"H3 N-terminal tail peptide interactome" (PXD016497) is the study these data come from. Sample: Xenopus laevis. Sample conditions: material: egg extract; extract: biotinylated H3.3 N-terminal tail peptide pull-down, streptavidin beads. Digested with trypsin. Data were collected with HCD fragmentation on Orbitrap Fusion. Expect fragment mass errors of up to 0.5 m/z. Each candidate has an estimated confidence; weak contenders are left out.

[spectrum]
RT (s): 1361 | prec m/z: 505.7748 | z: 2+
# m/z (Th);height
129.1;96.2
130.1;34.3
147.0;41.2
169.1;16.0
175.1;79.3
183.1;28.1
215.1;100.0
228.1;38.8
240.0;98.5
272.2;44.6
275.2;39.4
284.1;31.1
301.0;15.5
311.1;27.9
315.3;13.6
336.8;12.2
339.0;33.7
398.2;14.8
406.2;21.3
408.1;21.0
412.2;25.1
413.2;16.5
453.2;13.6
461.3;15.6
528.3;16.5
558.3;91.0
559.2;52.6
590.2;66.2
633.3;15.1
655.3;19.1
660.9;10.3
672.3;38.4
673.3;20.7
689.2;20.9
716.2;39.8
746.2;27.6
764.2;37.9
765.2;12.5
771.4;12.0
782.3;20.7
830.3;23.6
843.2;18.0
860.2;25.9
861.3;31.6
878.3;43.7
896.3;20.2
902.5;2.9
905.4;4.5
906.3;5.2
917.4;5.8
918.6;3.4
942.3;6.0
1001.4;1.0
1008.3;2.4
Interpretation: [-17.0265]-QQVNPWKK
Assignment confidence: 99%
Modifications: cyclisation to pyroglutamate on the N-terminus
Molecular formula: C47H71N13O12
Calculated mass: 1009.5345 Da
Precursor mass error: +0.5 ppm
Intensity explained: 36%
Cleavages seen: 6 of 7
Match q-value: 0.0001
Residues whose order the peaks leave open: Q1-Q2
Peaks accounted for: [(240.0, "b2"), (129.1, "y1-H2O"), (558.3, "y4"), (147.0, "y1"), (275.2, "y2"), (672.3, "y5"), (339.0, "b3"), (311.1, "a3"), (673.3, "y5 iso1"), (655.3, "y5-NH3"), (461.3, "y3"), (453.2, "b4"), (336.8, "y5 2+"), (771.4, "y6")]